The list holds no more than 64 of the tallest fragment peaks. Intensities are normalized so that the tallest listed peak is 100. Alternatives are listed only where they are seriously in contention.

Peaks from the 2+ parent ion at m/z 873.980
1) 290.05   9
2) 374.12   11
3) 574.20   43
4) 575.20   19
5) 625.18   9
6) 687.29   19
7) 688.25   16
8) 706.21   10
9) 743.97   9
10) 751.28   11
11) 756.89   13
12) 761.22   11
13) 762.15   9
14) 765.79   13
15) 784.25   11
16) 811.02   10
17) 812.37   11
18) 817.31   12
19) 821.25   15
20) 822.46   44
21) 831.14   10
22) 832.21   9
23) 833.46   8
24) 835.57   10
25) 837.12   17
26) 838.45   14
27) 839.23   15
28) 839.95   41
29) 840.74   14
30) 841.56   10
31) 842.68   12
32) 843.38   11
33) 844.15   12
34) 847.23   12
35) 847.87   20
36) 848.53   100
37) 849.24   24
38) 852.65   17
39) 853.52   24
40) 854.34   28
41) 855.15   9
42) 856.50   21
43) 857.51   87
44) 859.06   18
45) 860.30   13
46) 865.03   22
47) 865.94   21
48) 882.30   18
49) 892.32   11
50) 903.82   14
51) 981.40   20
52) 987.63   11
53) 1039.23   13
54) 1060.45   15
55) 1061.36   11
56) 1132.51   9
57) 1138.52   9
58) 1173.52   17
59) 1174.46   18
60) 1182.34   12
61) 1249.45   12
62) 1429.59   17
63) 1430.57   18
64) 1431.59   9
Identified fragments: 374.12 [y4], 574.20 [y6], 687.29 [y7], 1429.59 [y13], 761.22 [b6], 1060.45 [b8], 1173.52 [b9], 1430.57 [b12], 290.05 [a2], 865.03 [precursor-H2O++], 575.20 [y6 iso1], 1061.36 [b8 iso1], 1431.59 [b12 iso1]
Sequence: (+57.02)-IFNTNNLWISLGAVK - 0.25
Measured neutral mass: 1745.945 Da

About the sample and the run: Conditions of this sample: material: liver. The proteins underwent trypsin digestion. Fragmentation | CID. Low-resolution MS/MS; allow 0.5 m/z on fragment masses.